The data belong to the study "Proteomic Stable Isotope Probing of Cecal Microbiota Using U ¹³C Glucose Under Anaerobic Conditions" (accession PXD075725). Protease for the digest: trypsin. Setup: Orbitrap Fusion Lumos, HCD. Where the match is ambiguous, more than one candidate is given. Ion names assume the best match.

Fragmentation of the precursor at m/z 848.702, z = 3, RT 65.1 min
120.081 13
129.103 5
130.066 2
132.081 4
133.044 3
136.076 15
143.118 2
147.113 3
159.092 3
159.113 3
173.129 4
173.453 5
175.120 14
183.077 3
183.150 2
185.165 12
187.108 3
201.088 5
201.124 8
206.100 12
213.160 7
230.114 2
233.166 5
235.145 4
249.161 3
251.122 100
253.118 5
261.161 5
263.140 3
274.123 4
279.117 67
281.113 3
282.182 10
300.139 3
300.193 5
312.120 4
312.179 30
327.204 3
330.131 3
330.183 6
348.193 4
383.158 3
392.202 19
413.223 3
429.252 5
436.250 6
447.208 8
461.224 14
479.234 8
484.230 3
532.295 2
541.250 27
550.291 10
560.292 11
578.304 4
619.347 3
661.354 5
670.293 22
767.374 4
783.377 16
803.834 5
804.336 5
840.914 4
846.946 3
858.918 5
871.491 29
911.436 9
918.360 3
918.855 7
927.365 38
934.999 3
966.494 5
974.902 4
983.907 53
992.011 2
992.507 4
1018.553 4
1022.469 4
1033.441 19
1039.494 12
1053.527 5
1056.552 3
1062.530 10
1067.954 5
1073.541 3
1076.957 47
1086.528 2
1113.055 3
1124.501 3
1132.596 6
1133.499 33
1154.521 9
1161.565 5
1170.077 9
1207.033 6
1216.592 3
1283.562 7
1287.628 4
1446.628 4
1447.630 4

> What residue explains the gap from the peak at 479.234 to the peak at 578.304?
The residue matching the gap of 99.070 is valine (V), residue mass 99.068.

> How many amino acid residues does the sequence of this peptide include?
Peptide length = 21 residues.

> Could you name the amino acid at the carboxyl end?
R, that is, arginine.

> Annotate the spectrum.
- 175.120: y1
- 312.179: y2
- 484.230: y4
- 541.250: y5
- 670.293: y6
- 783.377: y7
- 911.436: y8
- 1039.494: y9
- 1154.521: y10
- 1283.562: y11
- 1446.628: y12
- 803.834: y13++
- 927.365: y15++
- 983.907: y16++
- 1033.441: y17++
- 1076.957: y18++
- 1133.499: y19++
- 1207.033: y20++
- 279.117: b2
- 392.202: b3
- 479.234: b4
- 578.304: b5
- 1022.469: y9-NH3
- 918.360: y15-H2O++
- 918.855: y15-NH3++
- 974.902: y16-H2O++
- 1067.954: y18-H2O++
- 1124.501: y19-H2O++
- 461.224: b4-H2O
- 560.292: b5-H2O
- 251.122: a2
- 159.113: int SV-CO
- 173.129: int LS-CO
- 185.165: int VL-CO
- 187.108: int SV
- 201.124: int LS
- 213.160: int VL
- 233.166: int FL-CO
- 261.161: int FL
- 274.123: int LC(cam)
- 282.182: int LSV-H2O
- 300.193: int LSV
- 330.183: int FLS-H2O
- 348.193: int FLS
- 120.081: immonium F
- 133.044: immonium C(cam)
- 136.076: immonium Y
- 804.336: y13++ isotope
- 1447.630: y12 isotope

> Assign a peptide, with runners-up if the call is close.
MFLSVLC(cam)SC(cam)YEDQQLEGGDHR
Probability correct: 99%

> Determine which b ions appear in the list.
b2, b3, b4 and b5.